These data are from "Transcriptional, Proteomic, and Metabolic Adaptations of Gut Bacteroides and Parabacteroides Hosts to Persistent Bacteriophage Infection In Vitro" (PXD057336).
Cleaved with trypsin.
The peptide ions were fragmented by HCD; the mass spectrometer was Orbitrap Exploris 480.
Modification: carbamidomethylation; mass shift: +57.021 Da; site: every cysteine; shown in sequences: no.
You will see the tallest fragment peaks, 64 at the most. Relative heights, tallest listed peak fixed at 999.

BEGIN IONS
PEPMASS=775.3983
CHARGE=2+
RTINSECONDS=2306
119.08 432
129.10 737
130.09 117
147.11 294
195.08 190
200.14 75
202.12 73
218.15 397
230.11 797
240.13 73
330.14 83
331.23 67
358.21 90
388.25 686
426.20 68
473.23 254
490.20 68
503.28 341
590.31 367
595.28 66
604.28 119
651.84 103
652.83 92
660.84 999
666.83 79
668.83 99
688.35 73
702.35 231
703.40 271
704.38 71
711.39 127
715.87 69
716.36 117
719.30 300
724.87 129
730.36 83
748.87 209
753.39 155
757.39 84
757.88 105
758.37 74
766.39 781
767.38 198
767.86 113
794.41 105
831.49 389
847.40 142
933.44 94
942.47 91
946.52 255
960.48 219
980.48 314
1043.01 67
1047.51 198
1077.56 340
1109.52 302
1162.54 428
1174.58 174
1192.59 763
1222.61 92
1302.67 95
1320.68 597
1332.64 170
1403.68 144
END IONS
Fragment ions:
| m/z | ion |
|---|---|
| 129.10 | y1-H2O |
| 130.09 | y1-NH3 |
| 147.11 | y1 |
| 200.14 | y2-H2O |
| 202.12 | a2 |
| 218.15 | y2 |
| 230.11 | b2 |
| 331.23 | y3 |
| 358.21 | b3 |
| 388.25 | y4 |
| 473.23 | b4 |
| 490.20 | KDMD internal |
| 503.28 | y5 |
| 590.31 | y6 |
| 604.28 | b5 |
| 651.84 | y12-H2O++ |
| 660.84 | y12++ |
| 666.83 | b12++ |
| 702.35 | b13++ |
| 703.40 | y7 |
| 715.87 | y13-H2O++ |
| 716.36 | y13-NH3++ |
| 719.30 | b6 |
| 724.87 | y13++ |
| 766.39 | precursor-H2O++ |
| 831.49 | y8 |
| 847.40 | b7 |
| 942.47 | b8-H2O |
| 946.52 | y9 |
| 960.48 | b8 |
| 1047.51 | b9 |
| 1077.56 | y10 |
| 1162.54 | b10 |
| 1174.58 | y11-H2O |
| 1192.59 | y11 |
| 1302.67 | y12-H2O |
| 1320.68 | y12 |
| 1332.64 | b12 |
| 1403.68 | b13 |
Peptide: TQKDMDKLSN[Deamidated]GLAK 99%
Formula: C64H112N18O24S
Calculated monoisotopic mass: 1548.7818 Da
Bonds covered: 13 of 13
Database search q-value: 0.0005